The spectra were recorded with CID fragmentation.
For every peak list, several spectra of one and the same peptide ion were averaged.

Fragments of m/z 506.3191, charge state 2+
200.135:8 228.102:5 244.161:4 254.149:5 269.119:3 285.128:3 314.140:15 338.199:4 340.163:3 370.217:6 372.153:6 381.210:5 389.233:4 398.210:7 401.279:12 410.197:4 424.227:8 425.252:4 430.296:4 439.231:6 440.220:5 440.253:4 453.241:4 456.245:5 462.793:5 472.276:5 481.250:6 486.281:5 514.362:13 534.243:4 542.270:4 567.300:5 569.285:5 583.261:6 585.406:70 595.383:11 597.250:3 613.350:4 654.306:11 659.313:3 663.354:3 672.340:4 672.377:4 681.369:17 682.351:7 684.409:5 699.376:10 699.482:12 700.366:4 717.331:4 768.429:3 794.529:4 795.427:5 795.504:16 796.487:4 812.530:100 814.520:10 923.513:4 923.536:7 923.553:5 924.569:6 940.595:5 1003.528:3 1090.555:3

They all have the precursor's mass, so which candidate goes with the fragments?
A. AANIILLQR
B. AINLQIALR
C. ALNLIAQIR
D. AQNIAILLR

Answer: D
Match counts for b and y ions: 2 for A, 1 for B, 2 for C and 6 for D.

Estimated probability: 99%
Peak annotations: 314.140 (b3); 401.279 (y3); 410.197 (b4-NH3); 481.250 (b5-NH3); 514.362 (y4); 585.406 (y5); 795.504 (y7-NH3); 812.530 (y7); 923.553 (y8-NH3); 940.595 (y8)